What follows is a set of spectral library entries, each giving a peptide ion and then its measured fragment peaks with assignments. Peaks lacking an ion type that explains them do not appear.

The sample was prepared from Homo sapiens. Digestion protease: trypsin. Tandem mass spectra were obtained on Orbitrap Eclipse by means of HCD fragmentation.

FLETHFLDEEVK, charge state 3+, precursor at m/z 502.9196
120.081 999 immonium F
129.102 203 y(1)-H2O
130.086 108 y(1)-NH3
147.113 200 y(1)
233.164 167 a(2)
246.181 103 y(2)
486.253 82 y(4)-H2O
508.757 96 y(8) 2+
559.275 68 y(9) 2+
614.800 123 y(10)-H2O 2+
615.294 89 y(10)-NH3 2+
619.287 67 y(5)
623.806 94 y(10) 2+
628.313 61 b(5)
680.350 81 y(11) 2+
732.384 92 y(6)
879.451 143 y(7)
Certainty: 99%